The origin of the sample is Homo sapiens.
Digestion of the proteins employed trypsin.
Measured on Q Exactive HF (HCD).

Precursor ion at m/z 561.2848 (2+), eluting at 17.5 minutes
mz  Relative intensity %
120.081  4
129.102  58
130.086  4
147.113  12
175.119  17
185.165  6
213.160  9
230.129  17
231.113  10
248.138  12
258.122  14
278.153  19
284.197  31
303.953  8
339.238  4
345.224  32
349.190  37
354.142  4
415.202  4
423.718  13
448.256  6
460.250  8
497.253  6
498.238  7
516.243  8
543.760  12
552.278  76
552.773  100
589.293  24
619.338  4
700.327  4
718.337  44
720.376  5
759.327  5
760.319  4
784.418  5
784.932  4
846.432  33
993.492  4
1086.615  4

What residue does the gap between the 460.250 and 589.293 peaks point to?
The peaks are 129.043 apart, matching glutamate (E) with residue mass 129.043.

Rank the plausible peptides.
QFKEEDGLR (confident)

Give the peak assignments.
{"120.081": "imm F", "175.119": "y1", "248.138": "a2", "258.122": "b2-H2O", "345.224": "y3", "415.202": "y7-NH3^2+", "423.718": "y7^2+", "460.250": "y4", "497.253": "y8^2+", "516.243": "b4-NH3", "552.278": "precursor-H2O^2+", "552.773": "precursor-NH3^2+", "589.293": "y5", "700.327": "y6-H2O", "718.337": "y6", "759.327": "b6-H2O", "760.319": "b6-NH3", "846.432": "y7", "993.492": "y8"}

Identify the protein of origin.
Vesicle-associated membrane protein-associated protein B/C (VAPB, O95292), residues 189 to 197.

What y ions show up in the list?
y1, y3, y4, y5, y6, y7 and y8.